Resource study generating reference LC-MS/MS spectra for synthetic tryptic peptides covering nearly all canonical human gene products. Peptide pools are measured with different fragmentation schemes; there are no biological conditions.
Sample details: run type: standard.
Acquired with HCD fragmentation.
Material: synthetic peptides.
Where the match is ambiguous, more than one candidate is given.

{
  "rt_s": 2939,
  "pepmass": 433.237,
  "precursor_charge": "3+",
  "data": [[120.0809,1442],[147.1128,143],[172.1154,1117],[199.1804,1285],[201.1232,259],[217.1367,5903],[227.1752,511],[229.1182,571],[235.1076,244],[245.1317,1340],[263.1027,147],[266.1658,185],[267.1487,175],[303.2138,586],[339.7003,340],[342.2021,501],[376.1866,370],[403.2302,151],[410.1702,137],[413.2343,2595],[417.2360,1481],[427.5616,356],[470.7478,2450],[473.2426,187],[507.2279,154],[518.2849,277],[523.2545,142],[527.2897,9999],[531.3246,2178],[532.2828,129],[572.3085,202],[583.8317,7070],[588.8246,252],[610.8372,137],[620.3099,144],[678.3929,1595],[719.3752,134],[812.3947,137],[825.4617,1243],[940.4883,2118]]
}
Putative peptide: MLIDFFVERK [very high, 99%]
Mods: none; Order not fixed by the main ion series: V7-E8
Assignments: 147.1128 = y_1; 303.2138 = y_2; 531.3246 = y_4; 266.1658 = y_4^2; 678.3929 = y_5; 339.7003 = y_5^2; 825.4617 = y_6; 413.2343 = y_6^2; 940.4883 = y_7; 470.7478 = y_7^2; 527.2897 = y_8^2; 583.8317 = y_9^2; 245.1317 = b_2; 473.2426 = b_4; 620.3099 = b_5; 518.2849 = y_8-H2O^2; 217.1367 = a_2; 427.5616 = parent-NH3^3; 199.1804 = int(LI-CO); 201.1232 = int(ID-CO); 227.1752 = int(LI); 229.1182 = int(ID); 235.1076 = int(DF-CO); 263.1027 = int(DF); 342.2021 = int(LID); 376.1866 = int(IDF); 410.1702 = int(DFF); 523.2545 = int(IDFF); 120.0809 = imm F